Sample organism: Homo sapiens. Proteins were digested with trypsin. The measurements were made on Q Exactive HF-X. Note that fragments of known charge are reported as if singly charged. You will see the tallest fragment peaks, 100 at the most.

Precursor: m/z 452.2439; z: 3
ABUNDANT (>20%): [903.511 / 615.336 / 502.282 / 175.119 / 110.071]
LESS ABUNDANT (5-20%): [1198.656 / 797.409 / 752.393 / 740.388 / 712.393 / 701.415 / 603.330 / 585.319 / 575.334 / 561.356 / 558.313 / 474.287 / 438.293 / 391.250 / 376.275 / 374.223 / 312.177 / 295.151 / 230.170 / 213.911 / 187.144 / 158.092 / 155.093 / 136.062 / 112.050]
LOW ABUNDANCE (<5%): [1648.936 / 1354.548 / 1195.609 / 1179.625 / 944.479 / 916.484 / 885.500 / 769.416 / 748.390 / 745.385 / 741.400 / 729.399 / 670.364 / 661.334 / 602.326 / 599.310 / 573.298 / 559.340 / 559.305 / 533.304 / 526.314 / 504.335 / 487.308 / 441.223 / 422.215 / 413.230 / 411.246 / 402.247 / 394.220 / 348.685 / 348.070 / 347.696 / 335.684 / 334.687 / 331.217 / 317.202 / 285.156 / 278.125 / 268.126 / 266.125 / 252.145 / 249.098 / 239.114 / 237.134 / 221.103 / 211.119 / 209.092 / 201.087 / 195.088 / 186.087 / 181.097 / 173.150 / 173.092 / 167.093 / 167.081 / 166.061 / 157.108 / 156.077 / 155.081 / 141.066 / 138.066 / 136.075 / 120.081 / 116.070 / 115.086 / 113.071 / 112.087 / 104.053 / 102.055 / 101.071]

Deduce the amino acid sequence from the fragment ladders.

A neutral mass of 1353.710 Da follows from the precursor at m/z 452.2439 with charge 3+.

Start at 19.018 (water plus a proton) and follow the y series from the C-terminus:
y1 175.119: +156.101 = R
y2 312.177: +137.058 = H
y3 411.246: +99.069 = V
y4 558.313: +147.067 = F
y5 615.336: +57.023 = G
y6 752.393: +137.057 = H
From: last y ion; to: whole peptide (MH+); difference: 602.32 = an unresolved gap

b series, reading in from the N-terminus, initial value a proton (1.007):
b1 317.202: +316.195 = S with the terminal +229.16
b2 374.223: +57.021 = G
b3 502.282: +128.059 = Q
b4 603.330: +101.048 = T
b5 740.388: +137.058 = H
b6 797.409: +57.021 = G
b7 944.479: +147.070 = F
The last b ion falls 392.23 short of MH+ minus water, which corresponds to an unresolved gap

Sequence matched: (tmt)-SGQTHGFVHR (theoretical mass 1353.710 Da).

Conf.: very strong, 99%
Assignments: imm. H 110.071; y1 175.119; y5 615.336; b3 502.282; b4 603.330; tag ion 230.170; b6 797.409; y6 752.393; a4 575.334; a5 712.393; a3 474.287; b2 374.223; y2-NH3 295.151; y1-NH3 158.092; b4-H2O 585.319; y4 558.313; b5 740.388; y2 312.177; y3 411.246; a7 916.484; imm. R-NH3 112.087; b7 944.479; imm. Q 101.071; b1 317.202; HG internal 195.088; TH-CO internal 211.119; HGFV internal 441.223; y3-NH3 394.220; VH internal 237.134; GQ internal 186.087; HG-CO internal 167.093; a6 769.416; TH internal 239.114; y1-H2O 157.108; TH-H2O internal 221.103; imm. F 120.081